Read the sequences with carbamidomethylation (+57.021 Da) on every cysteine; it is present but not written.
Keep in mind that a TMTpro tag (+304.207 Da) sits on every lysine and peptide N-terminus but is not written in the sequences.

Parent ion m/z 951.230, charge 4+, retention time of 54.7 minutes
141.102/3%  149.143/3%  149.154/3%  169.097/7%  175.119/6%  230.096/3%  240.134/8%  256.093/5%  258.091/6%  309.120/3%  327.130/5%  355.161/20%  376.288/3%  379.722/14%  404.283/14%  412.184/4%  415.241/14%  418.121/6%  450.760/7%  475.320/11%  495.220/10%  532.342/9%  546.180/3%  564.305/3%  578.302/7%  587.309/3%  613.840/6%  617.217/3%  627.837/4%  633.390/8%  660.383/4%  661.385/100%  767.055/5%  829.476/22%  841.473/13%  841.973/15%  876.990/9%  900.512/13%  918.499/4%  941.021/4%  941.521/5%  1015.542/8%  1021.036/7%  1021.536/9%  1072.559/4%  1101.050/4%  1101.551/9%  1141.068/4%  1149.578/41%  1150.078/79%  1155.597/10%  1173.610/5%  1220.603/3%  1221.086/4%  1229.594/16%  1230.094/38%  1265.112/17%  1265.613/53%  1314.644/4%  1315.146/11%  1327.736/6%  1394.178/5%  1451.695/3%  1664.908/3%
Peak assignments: b4 (661.385), y20++ iso1 (1150.078), y22++ iso1 (1265.613), y20++ (1149.578), y21++ iso1 (1230.094), b6 (829.476), AGEP internal (355.161), y22++ (1265.112), y21++ (1229.594), y15++ iso1 (841.973), b1 (404.283), y15++ (841.473), b7 (900.512), b2 (475.320), y23++ iso1 (1315.146), b10-H2O (1155.597), y18++ iso1 (1021.536), y19++ iso1 (1101.551), b3 (532.342), y16++ (876.990), a4 (633.390), b8 (1015.542), PAA internal (240.134), y18++ (1021.036), PA internal (169.097), y12 (1327.736), CP internal (258.091), y1 (175.119), CPC internal (418.121), y17++ iso1 (941.521), b10 (1173.610), y21-NH3++ (1221.086), y20-NH3++ (1141.068), y17++ (941.021), y23++ (1314.644), b9 (1072.559), y19++ (1101.050), PAADG internal (412.184), y8 (918.499), CP-CO internal (230.096), PCCQ internal (546.180), PCCQA internal (617.217), a1 (376.288), y15-NH3 (1664.908), PA-CO internal (141.102)
First choice: VAGEPAADGTVACPCCQAPTRPQALSTNLQLSR via the M+1 peak
P(correct): 90%
Modified residues: only the fixed ones | Bonds covered: 20 of 32 | Organism: Mus musculus | Measured neutral mass: 3800.891 Da (M+1 peak) | Order taken from the database: P5-A6, P19-R21, P22-L25, S26-S32

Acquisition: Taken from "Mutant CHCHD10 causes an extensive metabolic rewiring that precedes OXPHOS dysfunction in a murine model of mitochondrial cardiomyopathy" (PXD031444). Sample species: Mus musculus. Heart tissue was minced, homogenized and lysed in 9 M urea, 50 mM Tris pH 8 with phosphatase and protease inhibitors. LC-MS/MS was run on an Orbitrap Fusion Lumos. Conditions of this sample: material: heart. Peptides were generated by digestion with trypsin. Precursors were fragmented using HCD; instrument: Orbitrap Fusion Lumos.